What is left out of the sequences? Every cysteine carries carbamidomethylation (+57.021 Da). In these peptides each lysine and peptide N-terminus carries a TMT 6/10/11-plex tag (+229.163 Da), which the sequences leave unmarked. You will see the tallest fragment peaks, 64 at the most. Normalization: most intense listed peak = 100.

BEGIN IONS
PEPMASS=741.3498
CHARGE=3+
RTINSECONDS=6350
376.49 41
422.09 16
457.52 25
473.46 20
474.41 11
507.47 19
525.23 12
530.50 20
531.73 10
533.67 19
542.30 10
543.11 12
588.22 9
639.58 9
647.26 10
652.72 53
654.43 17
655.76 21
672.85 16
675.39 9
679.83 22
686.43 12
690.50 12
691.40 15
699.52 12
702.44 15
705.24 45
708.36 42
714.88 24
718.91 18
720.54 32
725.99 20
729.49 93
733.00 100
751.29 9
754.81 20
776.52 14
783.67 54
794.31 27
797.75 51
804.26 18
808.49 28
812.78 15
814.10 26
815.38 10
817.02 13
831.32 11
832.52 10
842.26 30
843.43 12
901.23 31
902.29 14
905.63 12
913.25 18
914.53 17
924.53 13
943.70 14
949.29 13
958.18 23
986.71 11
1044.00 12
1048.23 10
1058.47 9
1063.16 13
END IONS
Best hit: EDPTAVACTFSCM(+15.99)MK (confidence 90%); EDPTAVACTFSCMM(+15.99)K (confidence 10%)
Precursor mass error: -0.8 ppm
Protein match: Coatomer subunit gamma-1 (COPG1, Q9Y678)
Species: Homo sapiens
Precursor neutral mass: 2221.028 Da
Order not shown by the fragments: E1-V6, C8-T9, C12-K15
Annotated peaks, taking the likeliest candidate: 543.11 is a3 | 705.24 is b11²⁺ | 814.10 is y4 | 842.26 is b6 | 843.43 is b6+i | 901.23 is y5 | 902.29 is y5+i | 913.25 is b7 | 1048.23 is y6

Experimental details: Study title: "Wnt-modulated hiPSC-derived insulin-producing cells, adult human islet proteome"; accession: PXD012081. The biological source of the sample is Homo sapiens. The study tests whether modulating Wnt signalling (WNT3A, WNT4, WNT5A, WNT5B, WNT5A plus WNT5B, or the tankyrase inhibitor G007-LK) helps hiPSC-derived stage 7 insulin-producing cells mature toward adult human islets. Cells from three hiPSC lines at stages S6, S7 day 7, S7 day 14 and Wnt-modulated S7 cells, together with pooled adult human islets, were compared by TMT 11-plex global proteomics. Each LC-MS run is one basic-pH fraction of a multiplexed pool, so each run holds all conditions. Recorded for this sample: run type: fraction series; material: hiPSC-derived pancreatic endocrine cells and adult pancreatic islets (mixed in TMT pool); extract: basic pH reversed-phase peptide fraction. The digesting enzyme was trypsin. Spectra were acquired by CID fragmentation; the instrument was Orbitrap Fusion. Fragment tolerance: 0.5 m/z.